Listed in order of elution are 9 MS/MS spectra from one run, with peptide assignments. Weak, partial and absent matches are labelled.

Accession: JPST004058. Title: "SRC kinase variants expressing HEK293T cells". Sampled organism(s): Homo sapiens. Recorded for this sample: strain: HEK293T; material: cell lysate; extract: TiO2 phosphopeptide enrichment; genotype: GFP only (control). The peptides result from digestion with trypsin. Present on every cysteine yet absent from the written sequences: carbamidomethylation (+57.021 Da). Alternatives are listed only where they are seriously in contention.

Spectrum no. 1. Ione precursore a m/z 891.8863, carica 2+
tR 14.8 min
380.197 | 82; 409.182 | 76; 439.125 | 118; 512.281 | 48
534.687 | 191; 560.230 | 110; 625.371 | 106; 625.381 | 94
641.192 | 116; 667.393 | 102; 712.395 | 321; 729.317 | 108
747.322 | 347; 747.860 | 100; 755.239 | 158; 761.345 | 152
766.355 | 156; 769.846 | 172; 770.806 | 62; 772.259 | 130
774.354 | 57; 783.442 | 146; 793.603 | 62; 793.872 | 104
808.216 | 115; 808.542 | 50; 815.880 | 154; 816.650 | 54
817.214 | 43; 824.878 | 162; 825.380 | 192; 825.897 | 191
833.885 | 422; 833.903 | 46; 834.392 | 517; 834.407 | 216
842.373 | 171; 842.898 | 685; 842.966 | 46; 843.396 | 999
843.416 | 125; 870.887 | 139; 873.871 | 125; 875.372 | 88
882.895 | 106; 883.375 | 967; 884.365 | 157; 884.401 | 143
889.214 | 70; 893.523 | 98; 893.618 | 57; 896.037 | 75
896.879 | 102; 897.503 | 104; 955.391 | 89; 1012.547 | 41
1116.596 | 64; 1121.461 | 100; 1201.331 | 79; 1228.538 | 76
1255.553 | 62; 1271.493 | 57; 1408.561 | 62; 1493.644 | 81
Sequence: TSTSNS(+79.97)NNNASLHEVK, probability 0.45; TSTS(+79.97)NSNNNASLHEVK, probability 0.45
Too few site-determining ions to place the modification firmly.
Source protein: Girdin (CCDC88A, Q3V6T2)
Interpreted peaks for the first candidate: int LHE 380.197 | y(4) 512.281 | b(6)-H3PO4 560.230 | y(5) 625.371 | b(6)-NH3 641.192 | y(6) 712.395 | y(13)²⁺ 747.322 | b(7)-NH3 755.239 | b(15)-H3PO4²⁺ 769.846 | b(7) 772.259 | y(7) 783.442 | precursor-H3PO4²⁺ 842.898 | precursor-H3PO4²⁺+i 843.396 | precursor-H2O²⁺ 882.895 | precursor-NH3²⁺ 883.375 | b(12) 1271.493 | b(13) 1408.561 | y(13) 1493.644

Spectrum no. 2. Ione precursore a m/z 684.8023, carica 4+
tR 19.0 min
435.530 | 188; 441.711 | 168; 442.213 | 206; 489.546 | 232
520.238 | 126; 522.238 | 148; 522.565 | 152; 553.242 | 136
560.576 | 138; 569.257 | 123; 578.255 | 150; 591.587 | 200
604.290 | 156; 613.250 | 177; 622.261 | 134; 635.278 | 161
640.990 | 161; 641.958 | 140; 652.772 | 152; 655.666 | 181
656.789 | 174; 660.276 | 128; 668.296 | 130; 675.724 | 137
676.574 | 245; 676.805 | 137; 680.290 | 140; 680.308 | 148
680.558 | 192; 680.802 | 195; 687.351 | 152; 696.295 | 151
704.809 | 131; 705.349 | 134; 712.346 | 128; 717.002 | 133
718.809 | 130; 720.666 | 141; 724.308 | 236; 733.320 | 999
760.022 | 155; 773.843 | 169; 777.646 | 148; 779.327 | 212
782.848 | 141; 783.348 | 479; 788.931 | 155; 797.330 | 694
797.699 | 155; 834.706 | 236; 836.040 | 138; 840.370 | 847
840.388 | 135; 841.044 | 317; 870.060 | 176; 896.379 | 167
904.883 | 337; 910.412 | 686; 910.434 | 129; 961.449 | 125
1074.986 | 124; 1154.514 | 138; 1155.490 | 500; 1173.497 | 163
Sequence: ESEDKPEIEDVGSDEEEEKKDGDK, probability 0.90
Precursor mass error: +0.7 ppm; Cleavages seen: 6 of 23; Source protein: Heat shock protein HSP 90-alpha (HSP90AA1, P07900)
Interpreted peaks: b(9)-H2O²⁺ 520.238 | y(14)³⁺ 522.238 | y(15)³⁺ 560.576 | y(11)-NH3²⁺ 652.772 | b(6)-H2O 668.296 | precursor-H2O⁴⁺ 680.308 | precursor-NH3⁴⁺ 680.558 | precursor-NH3⁴⁺+i 680.802 | y(12)-NH3²⁺ 696.295 | y(12)²⁺ 704.809 | y(13)-H2O²⁺ 724.308 | y(13)²⁺ 733.320 | y(14)-H2O²⁺ 773.843 | y(14)²⁺ 782.848 | b(7)-H2O 797.330 | y(21)³⁺ 797.699 | y(15)²⁺ 840.370 | y(16)-NH3²⁺ 896.379 | y(16)²⁺ 904.883 | b(8)-H2O 910.412 | b(10)-NH3 1155.490

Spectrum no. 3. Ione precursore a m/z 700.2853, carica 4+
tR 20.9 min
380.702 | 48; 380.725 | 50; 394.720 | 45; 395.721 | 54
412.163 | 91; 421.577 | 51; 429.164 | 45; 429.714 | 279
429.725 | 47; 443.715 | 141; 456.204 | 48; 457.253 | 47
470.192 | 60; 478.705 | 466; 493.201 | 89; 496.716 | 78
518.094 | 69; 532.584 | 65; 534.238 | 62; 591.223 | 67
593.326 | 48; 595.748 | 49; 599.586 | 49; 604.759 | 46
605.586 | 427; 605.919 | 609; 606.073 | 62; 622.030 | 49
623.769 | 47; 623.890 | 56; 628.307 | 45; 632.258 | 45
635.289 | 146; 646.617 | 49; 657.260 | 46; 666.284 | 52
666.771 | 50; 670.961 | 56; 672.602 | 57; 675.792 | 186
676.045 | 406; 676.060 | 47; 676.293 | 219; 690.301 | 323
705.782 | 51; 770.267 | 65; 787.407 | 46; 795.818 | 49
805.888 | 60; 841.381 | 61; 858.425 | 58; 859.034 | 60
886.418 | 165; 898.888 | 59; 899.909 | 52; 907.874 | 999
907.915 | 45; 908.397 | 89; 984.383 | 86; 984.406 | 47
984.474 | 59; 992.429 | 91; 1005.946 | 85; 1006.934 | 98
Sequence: VTRS(+79.97)PS(+79.97)PVPQEEHSDPEMTEEEK, probability 0.65; VT(+79.97)RS(+79.97)PSPVPQEEHSDPEMTEEEK, probability 0.15; VT(+79.97)RSPS(+79.97)PVPQEEHSDPEMTEEEK, probability 0.10
Too few site-determining ions to place the modification firmly.
Source protein: Arginine/serine-rich protein PNISR (PNISR, Q8TF01)
Interpreted peaks for the first candidate: int SDPE 429.164 | b(8)-H3PO4²⁺ 443.715 | y(8)²⁺ 496.716 | y(4) 534.238 | y(15)³⁺ 605.586 | y(15)³⁺+i 605.919 | y(5) 635.289 | y(11)-H2O²⁺ 657.260 | y(11)²⁺ 666.284 | y(17)³⁺ 670.961 | precursor-H3PO4⁴⁺ 675.792 | precursor-H3PO4⁴⁺+i 676.045 | precursor-H3PO4⁴⁺+2i 676.293 | b(6)-H3PO4 690.301 | b(6)-H2O 770.267 | b(8)-H3PO4 886.418 | y(15)²⁺ 907.874 | b(8) 984.406 | y(8) 992.429 | y(17)²⁺ 1005.946

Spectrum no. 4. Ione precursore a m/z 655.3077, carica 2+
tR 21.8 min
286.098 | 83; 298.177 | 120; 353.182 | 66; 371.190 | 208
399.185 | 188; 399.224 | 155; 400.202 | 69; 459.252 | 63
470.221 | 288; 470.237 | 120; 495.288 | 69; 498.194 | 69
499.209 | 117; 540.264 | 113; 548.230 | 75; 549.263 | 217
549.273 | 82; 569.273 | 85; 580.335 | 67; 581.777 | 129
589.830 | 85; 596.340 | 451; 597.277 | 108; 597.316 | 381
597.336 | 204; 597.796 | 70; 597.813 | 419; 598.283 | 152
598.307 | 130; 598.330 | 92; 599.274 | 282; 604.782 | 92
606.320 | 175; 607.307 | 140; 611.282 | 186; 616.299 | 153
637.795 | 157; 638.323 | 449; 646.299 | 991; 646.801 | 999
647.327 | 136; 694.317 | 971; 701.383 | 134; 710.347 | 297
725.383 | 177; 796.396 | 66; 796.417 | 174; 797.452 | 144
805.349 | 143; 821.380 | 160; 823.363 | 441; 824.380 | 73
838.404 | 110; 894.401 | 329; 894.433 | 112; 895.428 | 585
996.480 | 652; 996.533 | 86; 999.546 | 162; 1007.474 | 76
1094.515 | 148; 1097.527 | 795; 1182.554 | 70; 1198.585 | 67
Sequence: QSSLAEPVS(+79.97)PSK, probability 0.60; QSSLAEPVSPS(+79.97)K, probability 0.35
Too few site-determining ions to place the modification firmly.
Source protein: A-kinase anchor protein 10, mitochondrial (AKAP10, O43572)
Interpreted peaks for the first candidate: b(3)-NH3 286.098 | b(4)-NH3 399.185 | b(5)-NH3 470.221 | y(4) 498.194 | y(6)-H3PO4 596.340 | b(6)-H2O 598.283 | b(6)-NH3 599.274 | precursor-H3PO4²⁺ 606.320 | b(6) 616.299 | precursor-H2O²⁺ 646.299 | precursor-NH3²⁺ 646.801 | y(6) 694.317 | y(7)-H3PO4 725.383 | y(8)-H3PO4 796.417 | y(7)-H2O 805.349 | y(7) 823.363 | y(8) 894.401 | y(10)-H3PO4 996.533 | y(9) 1007.474 | y(10) 1094.515

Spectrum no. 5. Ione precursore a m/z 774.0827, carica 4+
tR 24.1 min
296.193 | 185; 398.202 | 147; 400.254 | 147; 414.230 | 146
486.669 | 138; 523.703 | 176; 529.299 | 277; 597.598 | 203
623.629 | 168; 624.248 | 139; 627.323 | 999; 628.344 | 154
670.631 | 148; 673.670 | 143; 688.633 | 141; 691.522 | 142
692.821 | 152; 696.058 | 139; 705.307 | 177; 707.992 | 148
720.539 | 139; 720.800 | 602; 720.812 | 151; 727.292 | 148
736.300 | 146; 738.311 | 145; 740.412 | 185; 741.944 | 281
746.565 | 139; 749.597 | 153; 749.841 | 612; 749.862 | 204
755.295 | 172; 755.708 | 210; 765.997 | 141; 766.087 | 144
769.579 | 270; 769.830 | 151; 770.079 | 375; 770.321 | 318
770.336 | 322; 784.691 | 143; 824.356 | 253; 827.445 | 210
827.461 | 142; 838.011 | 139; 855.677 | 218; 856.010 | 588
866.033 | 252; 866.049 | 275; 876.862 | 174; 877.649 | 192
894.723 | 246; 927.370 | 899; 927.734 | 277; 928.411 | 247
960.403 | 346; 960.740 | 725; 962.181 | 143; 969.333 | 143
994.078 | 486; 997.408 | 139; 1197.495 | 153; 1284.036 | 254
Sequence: LTVSQGNTSVQQDKS(+79.97)DES(+79.97)DSSLSEVHR, probability 0.30; LTVSQGNTSVQQDKSDES(+79.97)DS(+79.97)SLSEVHR, probability 0.30; LTVSQGNTSVQQDKS(+79.97)DESDS(+79.97)SLSEVHR, probability 0.15; something unlisted, probability 0.25
Too few site-determining ions to place the modification firmly.
Interpreted peaks for the first candidate: b(3)-H2O 296.193 | y(7)²⁺ 414.230 | b(5) 529.299 | y(5) 627.323 | y(12)²⁺ 720.800 | y(6) 740.412 | precursor-H3PO4⁴⁺ 749.597 | y(13)-H3PO4²⁺ 755.295 | precursor-H2O⁴⁺ 769.579 | precursor-NH3⁴⁺ 769.830 | precursor-NH3⁴⁺+i 770.079 | precursor-NH3⁴⁺+2i 770.336 | y(7) 827.445 | y(22)³⁺ 855.677 | y(22)³⁺+i 856.010 | y(15)-H3PO4²⁺ 876.862 | y(24)³⁺ 927.370 | y(25)³⁺ 960.403 | y(25)³⁺+i 960.740 | y(26)³⁺ 994.078 | y(20)²⁺ 1197.495

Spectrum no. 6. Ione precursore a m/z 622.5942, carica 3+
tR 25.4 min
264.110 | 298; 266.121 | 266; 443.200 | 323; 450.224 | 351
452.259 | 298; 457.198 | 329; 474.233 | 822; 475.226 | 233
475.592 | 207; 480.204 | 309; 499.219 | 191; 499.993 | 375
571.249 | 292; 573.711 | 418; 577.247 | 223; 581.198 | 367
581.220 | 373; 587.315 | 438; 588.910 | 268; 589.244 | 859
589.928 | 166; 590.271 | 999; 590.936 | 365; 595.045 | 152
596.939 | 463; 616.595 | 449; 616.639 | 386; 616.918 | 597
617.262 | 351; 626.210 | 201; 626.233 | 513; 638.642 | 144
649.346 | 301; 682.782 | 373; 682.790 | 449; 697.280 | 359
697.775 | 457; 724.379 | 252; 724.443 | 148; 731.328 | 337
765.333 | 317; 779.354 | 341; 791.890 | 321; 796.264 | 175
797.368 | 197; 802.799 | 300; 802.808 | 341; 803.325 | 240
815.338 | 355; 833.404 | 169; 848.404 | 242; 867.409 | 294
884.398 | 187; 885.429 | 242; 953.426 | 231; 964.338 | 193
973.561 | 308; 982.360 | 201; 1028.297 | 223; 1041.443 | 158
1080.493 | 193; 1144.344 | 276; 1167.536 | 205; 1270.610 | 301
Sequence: THS(+79.97)FENVSCHLPDSR, probability 0.45; T(+79.97)HSFENVSCHLPDSR, probability 0.40; THSFENVS(+79.97)CHLPDSR, probability 0.15
Too few site-determining ions to place the modification firmly.
Source protein: DENN domain-containing protein 4C (DENND4C, Q5VZ89)
Interpreted peaks for the first candidate: y(4)-NH3 457.198 | y(4) 474.233 | y(5) 587.315 | y(14)³⁺ 588.910 | precursor-H3PO4³⁺ 589.928 | precursor-H2O³⁺ 616.595 | precursor-NH3³⁺ 616.918 | y(6) 724.379 | y(13)-H3PO4²⁺ 765.333 | b(6) 796.264 | b(7)-H3PO4 797.368 | b(13)²⁺ 802.808 | y(7) 884.398 | y(8)-H2O 953.426 | b(8)-H2O 964.338 | b(8) 982.360 | y(10)-NH3 1167.536

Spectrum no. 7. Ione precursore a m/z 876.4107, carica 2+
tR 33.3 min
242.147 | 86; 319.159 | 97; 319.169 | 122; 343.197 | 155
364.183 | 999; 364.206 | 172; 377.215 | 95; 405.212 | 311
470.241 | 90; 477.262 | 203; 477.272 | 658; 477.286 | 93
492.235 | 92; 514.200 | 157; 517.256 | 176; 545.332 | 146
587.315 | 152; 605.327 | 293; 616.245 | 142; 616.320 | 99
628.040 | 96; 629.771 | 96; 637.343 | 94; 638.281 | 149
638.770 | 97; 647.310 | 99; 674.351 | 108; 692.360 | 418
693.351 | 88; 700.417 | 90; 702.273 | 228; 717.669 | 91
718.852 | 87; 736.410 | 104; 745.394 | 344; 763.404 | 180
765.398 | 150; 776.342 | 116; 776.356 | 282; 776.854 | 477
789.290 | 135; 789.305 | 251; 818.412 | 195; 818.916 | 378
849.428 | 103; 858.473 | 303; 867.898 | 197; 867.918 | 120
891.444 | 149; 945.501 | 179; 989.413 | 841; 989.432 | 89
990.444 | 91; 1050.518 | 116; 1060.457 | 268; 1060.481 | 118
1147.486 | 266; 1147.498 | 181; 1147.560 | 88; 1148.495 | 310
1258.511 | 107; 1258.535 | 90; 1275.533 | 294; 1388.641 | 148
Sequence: TVYLQSALSSSTS(+79.97)AEK, probability 0.70; TVYLQSALSSST(+79.97)SAEK, probability 0.15; TVYLQSALSSS(+79.97)TSAEK, probability 0.10
Too few site-determining ions to place the modification firmly.
Source protein: Etoposide-induced protein 2.4 homolog (EI24, O14681)
Interpreted peaks for the first candidate: b(3) 364.183 | int YLQ 405.212 | b(4) 477.272 | y(4) 514.200 | y(5)-H3PO4 517.256 | b(5)-H2O 587.315 | b(5) 605.327 | y(12)-NH3²⁺ 629.771 | y(12)²⁺ 638.281 | b(6)-H2O 674.351 | b(6) 692.360 | y(6) 702.273 | b(7)-H2O 745.394 | b(7) 763.404 | y(14)²⁺ 776.356 | y(14)²⁺+i 776.854 | y(7) 789.305 | b(8)-H2O 858.473 | precursor-NH3²⁺ 867.898 | y(9)-H3PO4 891.444 | b(9)-H2O 945.501 | y(9) 989.413 | y(10) 1060.457 | y(11) 1147.486 | y(11)+i 1148.495 | y(12)-NH3 1258.511 | y(12) 1275.533 | y(13) 1388.641

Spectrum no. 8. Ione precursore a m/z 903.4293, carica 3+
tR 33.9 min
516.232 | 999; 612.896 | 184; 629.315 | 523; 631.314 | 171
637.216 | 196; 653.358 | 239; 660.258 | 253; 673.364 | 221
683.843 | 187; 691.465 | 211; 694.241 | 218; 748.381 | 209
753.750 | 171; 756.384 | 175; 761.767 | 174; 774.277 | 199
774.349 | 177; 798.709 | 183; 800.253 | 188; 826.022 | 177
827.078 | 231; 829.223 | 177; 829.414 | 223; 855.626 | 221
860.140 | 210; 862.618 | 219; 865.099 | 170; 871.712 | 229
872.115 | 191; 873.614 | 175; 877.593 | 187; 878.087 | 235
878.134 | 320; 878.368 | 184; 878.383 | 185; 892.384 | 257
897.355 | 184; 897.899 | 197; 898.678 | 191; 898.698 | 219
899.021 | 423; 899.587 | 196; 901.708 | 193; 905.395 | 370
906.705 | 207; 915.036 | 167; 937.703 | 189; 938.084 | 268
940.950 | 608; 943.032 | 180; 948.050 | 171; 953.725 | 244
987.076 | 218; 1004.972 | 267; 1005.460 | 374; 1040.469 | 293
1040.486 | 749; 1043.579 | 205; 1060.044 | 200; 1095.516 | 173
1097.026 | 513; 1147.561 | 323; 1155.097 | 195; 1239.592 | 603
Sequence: TEADVLAENQVLDSSAPKS(+79.97)PSQDVK, probability 0.50; TEADVLAENQVLDSS(+79.97)APKSPSQDVK, probability 0.20; TEADVLAENQVLDS(+79.97)SAPKSPSQDVK, probability 0.15; something unlisted, probability 0.15
Too few site-determining ions to place the modification firmly.
Source protein: FMR1-interacting protein NUFIP1 (NUFIP1, Q9UHK0)
Interpreted peaks for the first candidate: b(5) 516.232 | b(6) 629.315 | y(6) 673.364 | y(18)²⁺ 1004.972 | y(19)²⁺ 1040.486 | y(20)²⁺ 1097.026 | y(22)-H3PO4²⁺ 1155.097 | y(23)²⁺ 1239.592

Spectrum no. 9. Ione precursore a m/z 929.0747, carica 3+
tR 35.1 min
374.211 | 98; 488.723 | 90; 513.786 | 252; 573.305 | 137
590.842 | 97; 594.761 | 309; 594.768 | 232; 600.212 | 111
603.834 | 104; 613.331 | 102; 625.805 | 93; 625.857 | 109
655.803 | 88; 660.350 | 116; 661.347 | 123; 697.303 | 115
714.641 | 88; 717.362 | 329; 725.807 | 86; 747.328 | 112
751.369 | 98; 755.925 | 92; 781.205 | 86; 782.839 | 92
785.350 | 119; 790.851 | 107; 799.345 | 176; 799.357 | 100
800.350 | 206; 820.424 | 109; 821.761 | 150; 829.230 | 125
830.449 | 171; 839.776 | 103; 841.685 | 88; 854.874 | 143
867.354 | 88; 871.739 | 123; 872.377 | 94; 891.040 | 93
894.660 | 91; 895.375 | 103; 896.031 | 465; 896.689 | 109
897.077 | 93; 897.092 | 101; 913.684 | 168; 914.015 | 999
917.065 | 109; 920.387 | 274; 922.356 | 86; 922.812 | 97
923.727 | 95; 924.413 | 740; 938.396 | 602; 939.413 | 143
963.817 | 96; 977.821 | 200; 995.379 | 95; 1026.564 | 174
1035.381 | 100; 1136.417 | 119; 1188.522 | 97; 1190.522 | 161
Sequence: EDSRGS(+79.97)LIPEGATGFPDQGNTGENTR, probability 0.55; EDS(+79.97)RGSLIPEGATGFPDQGNTGENTR, probability 0.35
Too few site-determining ions to place the modification firmly.
Source protein: Dedicator of cytokinesis protein 11 (DOCK11, Q5JSL3)
Interpreted peaks for the first candidate: y(9)²⁺ 488.723 | y(11)²⁺ 594.768 | b(13)²⁺ 697.303 | b(14)²⁺ 725.807 | y(14)²⁺ 747.328 | y(15)²⁺ 782.839 | b(15)²⁺ 799.345 | b(8)-H2O 920.387 | y(18)²⁺ 924.413 | b(8) 938.396 | y(11) 1188.522